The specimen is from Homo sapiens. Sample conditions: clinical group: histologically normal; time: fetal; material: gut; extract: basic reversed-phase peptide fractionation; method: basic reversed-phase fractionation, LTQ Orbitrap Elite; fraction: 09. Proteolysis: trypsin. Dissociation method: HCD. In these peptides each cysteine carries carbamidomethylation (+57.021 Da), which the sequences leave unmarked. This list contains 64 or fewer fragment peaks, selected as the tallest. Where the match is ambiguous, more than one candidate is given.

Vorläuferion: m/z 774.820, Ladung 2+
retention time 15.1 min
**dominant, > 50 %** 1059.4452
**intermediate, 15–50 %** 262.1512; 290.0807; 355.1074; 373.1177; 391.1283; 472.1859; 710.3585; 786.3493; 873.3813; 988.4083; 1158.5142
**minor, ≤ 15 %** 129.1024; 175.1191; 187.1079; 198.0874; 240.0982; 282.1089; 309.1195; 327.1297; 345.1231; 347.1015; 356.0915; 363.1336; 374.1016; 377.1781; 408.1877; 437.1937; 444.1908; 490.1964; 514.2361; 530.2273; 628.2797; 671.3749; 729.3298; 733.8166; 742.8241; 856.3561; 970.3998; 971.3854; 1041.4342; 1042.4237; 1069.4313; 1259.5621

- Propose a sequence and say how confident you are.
  (+43.01)-N(+0.98)MTVADSGTNHDSR
P(correct): 0.99
Runners-up: nothing close

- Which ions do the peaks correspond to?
  y10 = 1059.4452 | y8 = 873.3813 | y9 = 988.4083 | b3-H2O = 373.1177 | b2 = 290.0807 | y2 = 262.1512 | y11 = 1158.5142 | b4-H2O = 472.1859 | b3 = 391.1283 | y7 = 786.3493 | y12 = 1259.5621 | y10-NH3 = 1042.4237 | y10-H2O = 1041.4342 | y10 2+ = 530.2273 | y3 = 377.1781 | b3-NH3 = 374.1016 | y5 = 628.2797 | y4 = 514.2361 | a3 = 363.1336 | y6 = 729.3298 | b4 = 490.1964 | y1 = 175.1191 | y8 2+ = 437.1937 | y9-H2O = 970.3998 | y8-NH3 = 856.3561 | y9-NH3 = 971.3854

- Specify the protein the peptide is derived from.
  Periplakin (PPL, O60437), residues 1598 to 1611.

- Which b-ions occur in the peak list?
  b2, b3 and b4.

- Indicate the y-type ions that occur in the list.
  y1, y2, y3, y4, y5, y6, y7, y8, y9, y10, y11 and y12.

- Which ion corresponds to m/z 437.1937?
  mz=437.1937; ion=y8 2+; description=the last 8 residues (SGTNHDSR), charge 2+